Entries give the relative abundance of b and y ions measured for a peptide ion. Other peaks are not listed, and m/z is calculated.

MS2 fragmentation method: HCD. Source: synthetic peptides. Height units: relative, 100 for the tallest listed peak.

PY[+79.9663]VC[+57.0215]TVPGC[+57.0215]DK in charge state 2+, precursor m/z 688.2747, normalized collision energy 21
147.113:4 y1
262.140:1 y2
341.090:17 b2
440.158:18 b3
479.192:3 y4
576.245:100 y5
600.189:8 b4
675.313:8 y6
701.236:8 b5
776.361:7 y7
800.305:50 b6
936.391:11 y8
1035.460:13 y9
1229.437:4 b10
1278.489:1 y10

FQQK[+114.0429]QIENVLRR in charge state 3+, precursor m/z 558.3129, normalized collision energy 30
175.119:5 y1
276.134:20 b2
329.211:5 y5++
393.733:3 y6++
404.193:2 b3
450.275:4 y7++
514.304:14 y8++
635.373:29 y9++
646.331:1 b4
657.415:1 y5
699.402:100 y10++
763.432:19 y11++

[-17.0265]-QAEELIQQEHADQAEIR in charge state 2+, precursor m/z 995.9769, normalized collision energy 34
175.119:13 y1
183.076:7 b2
288.203:27 y2
312.119:36 b3
417.246:6 y3
441.162:100 b4
470.236:4 y8++
488.283:8 y4
554.246:43 b5
598.786:3 y10++
616.341:39 y5
662.816:4 y11++
667.330:11 b6
719.358:9 y12++
731.368:19 y6
775.900:6 y13++
802.405:29 y7
840.421:2 y14++
923.447:2 b8
939.464:43 y8
940.461:11 y16++
1052.490:1 b9
1068.507:28 y9
1189.548:4 b10
1196.565:27 y10
1260.585:2 b11
1324.624:37 y11
1375.612:4 b12
1437.708:15 y12
1503.671:1 b13
1550.792:3 y13
1703.751:2 b15

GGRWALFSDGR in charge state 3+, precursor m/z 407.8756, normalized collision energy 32
175.119:9 y1
217.603:1 y4++
232.140:100 y2
264.638:3 b5++
271.151:14 b3
291.138:2 y5++
347.167:20 y3
434.199:78 y4
457.231:13 b4
528.268:52 b5
581.268:57 y5
641.352:37 b6
694.352:5 y6
788.420:2 b7

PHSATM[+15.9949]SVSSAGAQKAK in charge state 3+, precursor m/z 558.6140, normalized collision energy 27
147.113:6 y1
218.150:3 y2
235.119:50 b2
301.685:3 y6++
321.139:6 b6++
337.203:11 y7++
364.655:17 b7++
380.719:11 y8++
414.189:6 b8++
424.235:25 y9++
457.705:19 b9++
501.221:3 b10++
545.341:3 y5
602.362:47 y6
641.271:3 b6
673.399:22 y7
676.846:6 y14++
720.362:83 y15++
728.303:25 b7
760.431:31 y8
764.365:11 b16++
788.891:17 y16++
827.372:14 b8
847.463:100 y9
946.532:3 y10

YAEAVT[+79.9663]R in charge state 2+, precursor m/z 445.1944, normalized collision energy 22
175.119:5 y1
235.108:100 b2
328.144:2 y5++
356.133:3 y2
363.663:2 y6++
364.150:24 b3
435.187:8 b4
455.201:8 y3
526.238:31 y4
534.256:3 b5
655.281:66 y5
726.318:43 y6

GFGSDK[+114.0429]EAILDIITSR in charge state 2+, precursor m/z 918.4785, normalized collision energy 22
175.119:14 y1
262.151:15 y2
363.199:46 y3
476.283:42 y4
589.367:31 y5
686.893:36 y11++
704.394:50 y6
706.315:28 b6
744.407:22 y12++
787.923:24 y13++
816.434:88 y14++
817.478:100 y7
835.358:37 b7
906.395:32 b8
930.562:60 y8
1001.599:62 y9
1019.479:81 b9
1130.642:45 y10
1132.563:33 b10
1247.590:31 b11
1360.674:38 b12
1372.779:19 y11
1473.758:37 b13
1574.838:14 y13

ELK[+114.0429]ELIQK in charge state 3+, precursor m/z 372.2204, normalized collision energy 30
147.113:68 y1
194.631:7 y3++
243.134:15 b2
251.173:3 y4++
275.171:76 y2
388.255:100 y3
485.272:18 b3
501.340:43 y4
630.382:41 y5

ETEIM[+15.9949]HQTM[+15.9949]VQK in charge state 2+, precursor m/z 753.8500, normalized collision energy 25
147.113:50 y1
231.098:7 b2
275.171:52 y2
360.140:55 b3
374.240:32 y3
444.224:6 y7++
473.224:22 b4
517.742:38 y8++
521.275:23 y4
567.234:23 b9++
574.284:71 y9++
616.768:22 b10++
620.260:21 b5
622.323:39 y5
638.805:69 y10++
689.329:70 y11++
750.381:53 y6
757.319:20 b6
885.377:29 b7
887.440:100 y7
986.425:14 b8
1034.476:75 y8
1133.460:30 b9
1147.560:18 y9
1232.529:61 b10
1360.587:46 b11

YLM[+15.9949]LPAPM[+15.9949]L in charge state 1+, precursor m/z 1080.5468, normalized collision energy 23
376.190:36 y3
424.190:11 b3
537.274:15 b4
544.280:100 y5
634.327:5 b5
657.364:15 y6
705.364:46 b6
802.417:1 b7
804.399:9 y7
949.452:9 b8

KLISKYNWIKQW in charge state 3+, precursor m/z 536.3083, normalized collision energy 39
205.097:100 y1
242.186:75 b2
333.156:67 y2
355.270:33 b3
442.302:25 b4
461.251:92 y3
570.397:17 b5
574.335:33 y4
626.827:8 y9++
683.369:8 y10++
760.414:8 y5
874.457:8 y6
1033.583:17 b8

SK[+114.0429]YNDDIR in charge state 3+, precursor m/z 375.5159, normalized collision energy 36
175.119:34 y1
288.203:100 y2
330.177:4 b2
403.230:16 y3
493.241:5 b3
518.257:10 y4
519.254:2 y7++
632.300:11 y5
795.363:5 y6